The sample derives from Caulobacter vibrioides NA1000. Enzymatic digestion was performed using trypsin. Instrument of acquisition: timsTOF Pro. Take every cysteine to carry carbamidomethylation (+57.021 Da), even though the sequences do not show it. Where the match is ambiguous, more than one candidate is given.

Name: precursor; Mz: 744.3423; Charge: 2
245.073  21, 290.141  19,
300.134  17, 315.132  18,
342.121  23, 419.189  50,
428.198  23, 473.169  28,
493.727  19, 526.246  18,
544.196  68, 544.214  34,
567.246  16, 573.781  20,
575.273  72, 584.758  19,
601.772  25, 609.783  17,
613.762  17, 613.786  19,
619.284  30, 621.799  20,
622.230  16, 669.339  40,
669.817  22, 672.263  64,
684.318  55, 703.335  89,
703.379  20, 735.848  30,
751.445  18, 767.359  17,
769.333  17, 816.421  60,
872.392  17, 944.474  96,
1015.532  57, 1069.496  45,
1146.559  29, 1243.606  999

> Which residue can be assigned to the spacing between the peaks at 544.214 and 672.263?
Difference 128.049, in line with glutamine (Q) (residue mass 128.059).

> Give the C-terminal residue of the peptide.
R (arginine).

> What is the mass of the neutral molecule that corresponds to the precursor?
That works out to 1486.670 Da: (m/z − 1.00728) × 2.

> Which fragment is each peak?
| m/z | ion |
|---|---|
| 290.141 | y2 |
| 419.189 | y3 |
| 575.273 | y5 |
| 703.335 | y6 |
| 816.421 | y7 |
| 944.474 | y8 |
| 1015.532 | y9 |
| 1146.559 | y10 |
| 573.781 | y10^2 |
| 1243.606 | y11 |
| 245.073 | b2 |
| 473.169 | b4 |
| 544.214 | b5 |
| 672.263 | b6 |
| 1069.496 | b10 |
| 613.786 | y11-NH3^2 |
| 300.134 | internal PMA |
| 428.198 | internal PMAQ |
| 669.339 | internal PMAQIQ |

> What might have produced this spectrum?
#1 DEPMAQIQGVEDR [0.99]

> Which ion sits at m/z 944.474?
For m/z 944.474, the assignment is y8: the last 8 residues (QIQGVEDR), charge 1+.

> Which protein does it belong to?
Translocation and assembly module subunit TamA (CCNA_01675, A0A0H3C7Z3), residues 24 to 36.

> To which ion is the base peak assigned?
m/z 1243.606 corresponds to y11, i.e. the last 11 residues (PMAQIQGVEDR), charge 1+.

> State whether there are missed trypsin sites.
None.